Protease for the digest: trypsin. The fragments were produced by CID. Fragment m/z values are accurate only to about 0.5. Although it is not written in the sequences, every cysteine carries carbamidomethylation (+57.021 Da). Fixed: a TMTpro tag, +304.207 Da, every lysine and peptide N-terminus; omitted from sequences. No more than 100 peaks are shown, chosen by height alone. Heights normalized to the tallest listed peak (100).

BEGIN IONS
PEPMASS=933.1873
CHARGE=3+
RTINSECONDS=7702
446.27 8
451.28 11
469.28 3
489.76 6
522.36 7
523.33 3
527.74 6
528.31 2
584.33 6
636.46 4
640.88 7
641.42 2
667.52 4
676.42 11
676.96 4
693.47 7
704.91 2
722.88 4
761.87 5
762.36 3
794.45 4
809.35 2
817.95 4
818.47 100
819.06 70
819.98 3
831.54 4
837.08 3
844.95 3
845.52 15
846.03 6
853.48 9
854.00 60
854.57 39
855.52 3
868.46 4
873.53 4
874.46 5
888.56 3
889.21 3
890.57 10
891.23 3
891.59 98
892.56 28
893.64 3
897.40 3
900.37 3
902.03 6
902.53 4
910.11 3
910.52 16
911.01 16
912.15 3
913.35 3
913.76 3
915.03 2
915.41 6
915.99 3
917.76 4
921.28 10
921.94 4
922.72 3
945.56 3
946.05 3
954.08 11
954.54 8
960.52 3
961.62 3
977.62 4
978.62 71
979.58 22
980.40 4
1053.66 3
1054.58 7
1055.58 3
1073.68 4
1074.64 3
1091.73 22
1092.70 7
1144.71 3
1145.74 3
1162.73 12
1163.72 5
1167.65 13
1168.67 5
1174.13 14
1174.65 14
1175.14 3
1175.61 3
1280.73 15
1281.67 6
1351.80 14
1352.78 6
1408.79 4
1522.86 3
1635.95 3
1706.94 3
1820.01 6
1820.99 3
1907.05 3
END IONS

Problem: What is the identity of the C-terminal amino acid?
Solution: Lysine, symbol K.

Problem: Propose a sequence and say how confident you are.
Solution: AQYSNWLLAGNLALSPTGNAK (0.99)

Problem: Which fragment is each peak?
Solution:
y1	451.28
y2	522.36
y3	636.46
b3	667.52
y4-NH3 or b9++	676.42
y4	693.47
b10++	704.91
y5	794.45
b12++	818.47
b13++	854.00
b5	868.46
y6-H2O	873.53
y6	891.59
y6 isotope	892.56
b14++	910.52
b15++	954.08
y7	978.62
y7 isotope	979.58
b6	1054.58
b6 isotope	1055.58
y8-H2O	1073.68
y8	1091.73
y8 isotope	1092.70
y9-H2O	1144.71
y9	1162.73
y9 isotope	1163.72
b7	1167.65
b7 isotope	1168.67
b20++	1174.13
b8	1280.73
b8 isotope	1281.67
b9	1351.80
b9 isotope	1352.78
b10	1408.79
b11	1522.86
b12	1635.95
b13	1706.94
b14	1820.01
b14 isotope	1820.99
b15	1907.05

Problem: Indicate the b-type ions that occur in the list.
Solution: b3, b5, b6, b7, b8, b9, b10, b11, b12, b13, b14, b15 and b20.

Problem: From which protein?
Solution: Pogo transposable element with KRAB domain (POGK, Q9P215), residues 520 to 540.

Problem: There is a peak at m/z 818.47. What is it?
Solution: The ion b12++ accounts for m/z 818.47: the first 12 residues (AQYSNWLLAGNL), charge 2+.

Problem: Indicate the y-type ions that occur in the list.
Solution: y1, y2, y3, y4, y5, y6, y7, y8 and y9.